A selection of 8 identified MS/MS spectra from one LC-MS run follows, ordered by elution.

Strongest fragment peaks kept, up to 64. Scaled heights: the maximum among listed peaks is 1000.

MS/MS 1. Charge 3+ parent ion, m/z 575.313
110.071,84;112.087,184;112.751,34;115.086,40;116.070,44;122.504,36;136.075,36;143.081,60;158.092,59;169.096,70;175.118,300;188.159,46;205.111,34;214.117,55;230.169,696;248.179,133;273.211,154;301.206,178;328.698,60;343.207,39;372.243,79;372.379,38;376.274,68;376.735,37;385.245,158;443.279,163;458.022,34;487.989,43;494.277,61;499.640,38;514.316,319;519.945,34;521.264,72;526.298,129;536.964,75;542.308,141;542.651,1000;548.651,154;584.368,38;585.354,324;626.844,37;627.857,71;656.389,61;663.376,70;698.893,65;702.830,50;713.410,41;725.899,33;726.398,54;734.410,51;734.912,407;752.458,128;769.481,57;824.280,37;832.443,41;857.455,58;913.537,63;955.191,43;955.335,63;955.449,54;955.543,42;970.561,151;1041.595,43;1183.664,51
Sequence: (tmt)-AAAAAAGGSPAK(tmt)S(ph)R [very high, 98%]
Observed mass: 1722.917 Da
Order taken from the database: G8-S9, P10-S13
Annotated peaks:
112.087 imm R-NH3
115.086 internal AA-CO
143.081 internal AA
158.092 y1-NH3+
169.096 internal PA
175.118 y1+
214.117 internal AAA
230.169 intact tag
273.211 a1+
301.206 b1+
372.243 b2+
385.245 y5-H3PO4++
443.279 b3+
514.316 b4+
542.651 prec-H3PO4+++
585.354 b5+
627.857 y12-H3PO4++
656.389 b6+
663.376 y13-H3PO4++
713.410 b7+
769.481 y5-H3PO4+
857.455 b9+
913.537 y7-H3PO4+
970.561 y8-H3PO4+
1041.595 y9-H3PO4+
1183.664 y11-H3PO4+

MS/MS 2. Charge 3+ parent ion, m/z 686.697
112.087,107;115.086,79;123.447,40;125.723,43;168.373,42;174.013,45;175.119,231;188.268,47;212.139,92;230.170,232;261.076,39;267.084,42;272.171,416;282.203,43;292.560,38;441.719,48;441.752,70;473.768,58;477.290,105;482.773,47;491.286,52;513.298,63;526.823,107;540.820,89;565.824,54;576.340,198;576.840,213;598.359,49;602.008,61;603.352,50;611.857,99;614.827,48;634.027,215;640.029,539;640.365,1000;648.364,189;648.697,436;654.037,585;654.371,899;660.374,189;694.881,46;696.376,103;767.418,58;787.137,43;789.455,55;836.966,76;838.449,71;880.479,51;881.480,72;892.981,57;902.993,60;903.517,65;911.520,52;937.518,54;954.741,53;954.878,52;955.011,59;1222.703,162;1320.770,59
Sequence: (tmt)-GSRPPGTVVAAPGSRS(ph)PR [high, 85%]
Observed mass: 2057.069 Da
Order taken from the database: G1-T7, P12-S16
Annotated peaks:
112.087 imm R-NH3
175.119 y1+
230.170 intact tag
272.171 y2+
441.752 b7++
482.773 b8-NH3++
491.286 b8++
513.298 b3-NH3+
540.820 b9++
576.340 b10++
576.840 b10++ isotope
611.857 b11++
654.037 prec-H3PO4+++
654.371 prec-H3PO4+++ isotope
880.479 y9-H3PO4+
1222.703 b11+

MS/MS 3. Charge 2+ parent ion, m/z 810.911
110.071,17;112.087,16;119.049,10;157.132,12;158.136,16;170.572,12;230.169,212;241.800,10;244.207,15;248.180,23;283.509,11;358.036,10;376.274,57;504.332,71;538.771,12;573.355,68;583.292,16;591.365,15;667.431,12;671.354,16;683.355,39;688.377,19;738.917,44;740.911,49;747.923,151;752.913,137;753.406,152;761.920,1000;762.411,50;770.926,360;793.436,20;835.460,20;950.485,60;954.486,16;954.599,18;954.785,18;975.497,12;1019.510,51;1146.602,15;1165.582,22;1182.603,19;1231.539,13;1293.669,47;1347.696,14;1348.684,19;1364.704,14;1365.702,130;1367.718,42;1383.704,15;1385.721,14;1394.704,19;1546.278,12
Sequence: (tmt)-FGTSGRDS(ph)GAK(tmt) [very high, 99%]
Observed mass: 1619.807 Da
Order taken from the database: F1-R6, G9-A10
Annotated peaks:
112.087 imm R-NH3
230.169 intact tag
376.274 y1+
504.332 y3+
538.771 b9-H3PO4++
573.355 y4-H3PO4+
688.377 y5-H3PO4+
761.920 prec-H3PO4++
835.460 b6+
950.485 b7+
1019.510 b8-H3PO4+
1146.602 y10-H3PO4+

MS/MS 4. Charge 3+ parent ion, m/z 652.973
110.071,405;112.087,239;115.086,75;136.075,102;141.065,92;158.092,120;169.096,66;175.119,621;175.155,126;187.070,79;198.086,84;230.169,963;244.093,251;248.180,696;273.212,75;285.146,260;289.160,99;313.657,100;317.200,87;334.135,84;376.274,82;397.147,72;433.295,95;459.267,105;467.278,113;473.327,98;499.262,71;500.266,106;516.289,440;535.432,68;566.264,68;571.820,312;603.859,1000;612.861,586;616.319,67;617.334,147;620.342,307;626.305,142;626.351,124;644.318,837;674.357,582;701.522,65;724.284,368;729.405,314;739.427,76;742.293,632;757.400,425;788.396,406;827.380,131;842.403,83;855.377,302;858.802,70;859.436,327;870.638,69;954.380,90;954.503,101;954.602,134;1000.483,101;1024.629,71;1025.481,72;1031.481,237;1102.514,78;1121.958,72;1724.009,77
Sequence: (tmt)-SGS(ph)GSGLAGDANGTGGLGGR [high, 90%] / (tmt)-SGSGS(ph)GLAGDANGTGGLGGR [very low, 5%]
Observed mass: 1955.897 Da
Order taken from the database: G2-G6, G9-D10, G16-L17
Annotated peaks for the first candidate:
112.087 imm R-NH3
158.092 y1-NH3+
175.119 y1+
187.070 internal DA
230.169 intact tag
244.093 internal AGD
289.160 y3+
317.200 b1+
459.267 y5+
499.262 y6-NH3+
500.266 b4-H3PO4+
516.289 y6+
617.334 y7+
644.318 b6-H3PO4+
674.357 y8+
724.284 b6-H2O+
742.293 b6+
757.400 b7-H3PO4+
788.396 y9+
827.380 a7+
842.403 y10-NH3+
855.377 b7+
859.436 y10+
1000.483 b10-H3PO4+
1031.481 y12+
1102.514 y13+

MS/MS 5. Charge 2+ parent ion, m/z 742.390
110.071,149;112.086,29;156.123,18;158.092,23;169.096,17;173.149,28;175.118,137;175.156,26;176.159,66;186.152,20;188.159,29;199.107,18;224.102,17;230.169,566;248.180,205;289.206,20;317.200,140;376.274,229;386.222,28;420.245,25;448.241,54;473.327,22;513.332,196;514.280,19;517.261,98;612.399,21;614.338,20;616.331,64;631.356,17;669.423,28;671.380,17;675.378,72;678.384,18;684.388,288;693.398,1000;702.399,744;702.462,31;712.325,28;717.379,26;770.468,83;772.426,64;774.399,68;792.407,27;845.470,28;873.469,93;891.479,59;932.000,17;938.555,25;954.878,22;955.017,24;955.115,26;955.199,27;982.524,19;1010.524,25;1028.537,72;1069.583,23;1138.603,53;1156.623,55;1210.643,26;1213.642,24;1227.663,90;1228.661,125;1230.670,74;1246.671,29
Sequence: (tmt)-SMS(ph)VTGVHK(tmt) [very high, 99%]
Observed mass: 1482.765 Da
Order taken from the database: S3-V4
Annotated peaks:
110.071 imm H
230.169 intact tag
289.206 a1+
317.200 b1+
376.274 y1+
420.245 a2+
448.241 b2+
513.332 y2+
517.261 b3-H3PO4+
612.399 y3+
616.331 b4-H3PO4+
669.423 y4+
693.398 prec-H3PO4++
717.379 b5-H3PO4+
770.468 y5+
774.399 b6-H3PO4+
873.469 b7-H3PO4+
938.555 y7-H3PO4+
1010.524 b8-H3PO4+

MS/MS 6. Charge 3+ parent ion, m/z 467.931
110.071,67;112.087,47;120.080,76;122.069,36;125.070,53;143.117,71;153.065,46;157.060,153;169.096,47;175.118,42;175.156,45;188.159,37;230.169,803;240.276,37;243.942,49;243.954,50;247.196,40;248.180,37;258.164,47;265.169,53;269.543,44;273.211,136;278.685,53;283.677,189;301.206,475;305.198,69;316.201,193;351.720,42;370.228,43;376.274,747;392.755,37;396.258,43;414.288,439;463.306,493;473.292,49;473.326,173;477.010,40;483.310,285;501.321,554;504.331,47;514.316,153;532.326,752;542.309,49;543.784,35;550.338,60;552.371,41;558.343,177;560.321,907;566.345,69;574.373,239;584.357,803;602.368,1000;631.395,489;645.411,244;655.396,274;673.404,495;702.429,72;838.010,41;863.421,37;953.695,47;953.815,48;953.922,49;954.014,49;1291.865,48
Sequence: (tmt)-ALSTAVS(ph)SK(tmt) [very high, 99%]
Observed mass: 1400.771 Da
Order taken from the database: V6-S7
Annotated peaks:
230.169 intact tag
273.211 a1+
301.206 b1+
316.201 y4-H3PO4++
351.720 y5-H3PO4++
376.274 y1+
414.288 b2+
463.306 y2+
473.326 a3+
483.310 b3-H2O+
501.321 b3+
532.326 y3-H3PO4+
574.373 a4+
584.357 b4-H2O+
602.368 b4+
631.395 y4-H3PO4+
645.411 a5+
655.396 b5-H2O+
673.404 b5+
702.429 y5-H3PO4+

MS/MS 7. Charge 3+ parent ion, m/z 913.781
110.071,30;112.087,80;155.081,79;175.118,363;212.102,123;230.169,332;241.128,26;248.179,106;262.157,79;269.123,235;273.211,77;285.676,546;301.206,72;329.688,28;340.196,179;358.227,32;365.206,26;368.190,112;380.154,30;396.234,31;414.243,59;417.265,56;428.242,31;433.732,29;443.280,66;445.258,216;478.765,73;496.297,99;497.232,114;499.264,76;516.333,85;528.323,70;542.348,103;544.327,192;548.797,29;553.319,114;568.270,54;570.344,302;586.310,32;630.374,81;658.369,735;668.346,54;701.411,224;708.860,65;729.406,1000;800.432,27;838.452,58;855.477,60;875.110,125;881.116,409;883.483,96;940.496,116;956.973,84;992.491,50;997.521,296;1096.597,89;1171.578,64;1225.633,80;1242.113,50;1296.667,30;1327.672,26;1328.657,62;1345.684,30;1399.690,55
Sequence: (tmt)-AGSVNAPGGGVEASSGSATGLDGS(ph)LRR [very high, 99%]
Observed mass: 2738.321 Da
Order taken from the database: P7-G8, S14-R26
Annotated peaks:
112.087 imm R-NH3
155.081 internal PG
175.118 y1+
212.102 internal PGG
230.169 intact tag
269.123 internal PGGG
273.211 a1+
285.676 y5-H3PO4++
301.206 b1+
358.227 b2+
368.190 internal PGGGV
417.265 a3+
428.242 y8-H3PO4++
445.258 b3+
478.765 y9-H3PO4++
497.232 internal PGGGVE
516.333 a4+
544.327 b4+
570.344 y5-H3PO4+
586.310 y12-H3PO4++
630.374 a5+
658.369 b5+
701.411 a6+
708.860 y15-H3PO4++
729.406 b6+
855.477 y8-H3PO4+
881.116 prec-H3PO4+++
883.483 b8+
940.496 b9+
956.973 y21-H3PO4++
992.491 y22-H3PO4++
997.521 b10+
1096.597 b11+
1225.633 b12+
1296.667 b13+
1345.684 y14-H3PO4+

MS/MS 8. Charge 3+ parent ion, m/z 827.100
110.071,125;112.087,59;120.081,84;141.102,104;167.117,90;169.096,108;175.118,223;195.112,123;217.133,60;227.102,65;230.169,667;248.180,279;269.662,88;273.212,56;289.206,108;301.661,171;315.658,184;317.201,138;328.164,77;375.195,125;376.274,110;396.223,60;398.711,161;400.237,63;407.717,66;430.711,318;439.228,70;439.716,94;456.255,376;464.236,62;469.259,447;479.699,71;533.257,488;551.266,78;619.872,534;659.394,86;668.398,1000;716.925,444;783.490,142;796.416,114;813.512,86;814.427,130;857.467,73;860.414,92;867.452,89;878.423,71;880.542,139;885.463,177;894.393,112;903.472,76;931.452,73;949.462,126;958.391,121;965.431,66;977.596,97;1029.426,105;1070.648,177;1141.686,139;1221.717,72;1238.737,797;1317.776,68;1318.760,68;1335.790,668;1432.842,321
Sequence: (tmt)-SM(ox)S(ph)PFTAPPPAGTVK(tmt)PPSR [very high, 98%]
Observed mass: 2478.278 Da
Order taken from the database: S3-A7, G12-V14, P16-S18
Annotated peaks:
112.087 imm R-NH3
120.081 imm F
141.102 internal AP-CO
167.117 internal PP-CO
169.096 internal AP
175.118 y1+
195.112 internal PP
230.169 intact tag
289.206 a1+
317.201 b1+
400.237 b2-CH4SO+
439.228 y4-NH3+
456.255 y4+
464.236 b2+
533.257 b3-H3PO4+
619.872 y10++
659.394 y11-H2O++
668.398 y11++
716.925 y12++
783.490 internal PAGTVK(tmt)
813.512 y5+
878.423 b6-H3PO4+
949.462 b7-H3PO4+
958.391 b6-H2O+
1029.426 b7-H2O+
1070.648 y8+
1141.686 y9+
1221.717 y10-NH3+
1238.737 y10+
1317.776 y11-H2O+
1318.760 y11-NH3+
1335.790 y11+
1432.842 y12+

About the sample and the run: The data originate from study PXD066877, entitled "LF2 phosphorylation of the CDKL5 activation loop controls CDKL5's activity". Origin (species): Chlamydomonas reinhardtii. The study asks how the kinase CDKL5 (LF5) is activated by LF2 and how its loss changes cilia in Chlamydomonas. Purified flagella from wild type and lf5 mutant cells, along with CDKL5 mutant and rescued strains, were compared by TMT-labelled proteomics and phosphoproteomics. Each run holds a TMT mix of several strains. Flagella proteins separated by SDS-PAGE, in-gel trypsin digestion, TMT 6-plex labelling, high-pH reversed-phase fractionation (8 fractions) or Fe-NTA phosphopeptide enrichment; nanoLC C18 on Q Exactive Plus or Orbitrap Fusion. Sample details: method: TMT 6-plex, Q Exactive Plus. The peptides come from proteins digested with trypsin. Precursor fragmentation: HCD.